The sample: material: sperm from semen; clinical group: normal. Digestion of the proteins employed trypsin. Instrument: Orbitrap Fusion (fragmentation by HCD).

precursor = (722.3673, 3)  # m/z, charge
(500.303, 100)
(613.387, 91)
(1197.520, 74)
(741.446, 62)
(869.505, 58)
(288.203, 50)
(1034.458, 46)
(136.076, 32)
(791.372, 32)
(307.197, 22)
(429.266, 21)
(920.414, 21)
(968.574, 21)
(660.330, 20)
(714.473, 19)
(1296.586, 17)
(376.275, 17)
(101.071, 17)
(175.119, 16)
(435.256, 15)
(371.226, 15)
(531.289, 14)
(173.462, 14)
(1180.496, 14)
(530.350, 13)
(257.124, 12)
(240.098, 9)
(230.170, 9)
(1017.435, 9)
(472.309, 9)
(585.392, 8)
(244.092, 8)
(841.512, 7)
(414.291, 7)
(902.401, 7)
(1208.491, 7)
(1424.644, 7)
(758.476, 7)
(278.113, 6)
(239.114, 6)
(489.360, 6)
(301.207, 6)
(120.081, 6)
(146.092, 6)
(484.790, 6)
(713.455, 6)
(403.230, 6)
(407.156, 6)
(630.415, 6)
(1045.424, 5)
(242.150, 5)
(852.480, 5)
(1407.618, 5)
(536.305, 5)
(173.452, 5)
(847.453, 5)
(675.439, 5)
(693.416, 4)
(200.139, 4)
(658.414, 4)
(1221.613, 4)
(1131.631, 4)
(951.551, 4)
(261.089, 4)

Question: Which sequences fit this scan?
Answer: [TMT6plex]-AQALQQVYNEMEQDLR
Estimated confidence: 0.99

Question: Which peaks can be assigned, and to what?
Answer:
| m/z | ion |
|---|---|
| 500.303 | b3 |
| 613.387 | b4 |
| 1197.520 | y9 |
| 741.446 | b5 |
| 869.505 | b6 |
| 288.203 | y2 |
| 1034.458 | y8 |
| 136.076 | immonium Y |
| 791.372 | y6 |
| 429.266 | b2 |
| 920.414 | y7 |
| 968.574 | b7 |
| 660.330 | y5 |
| 1296.586 | y10 |
| 101.071 | immonium Q |
| 175.119 | y1 |
| 531.289 | y4 |
| 1180.496 | y9-NH3 |
| 257.124 | internal-QQ |
| 230.170 | cleaved tag |
| 1017.435 | y8-NH3 |
| 472.309 | a3 |
| 585.392 | a4 |
| 244.092 | internal-NE |
| 841.512 | a6 |
| 902.401 | y7-H2O |
| 1424.644 | y11 |
| 278.113 | internal-YN |
| 301.207 | b1 |
| 713.455 | a5 |
| 403.230 | y3 |
| 407.156 | internal-YNE |
| 242.150 | internal-LQ |
| 852.480 | b6-NH3 |
| 1407.618 | y11-NH3 |
| 1131.631 | b8 |
| 951.551 | b7-NH3 |
| 261.089 | internal-EM |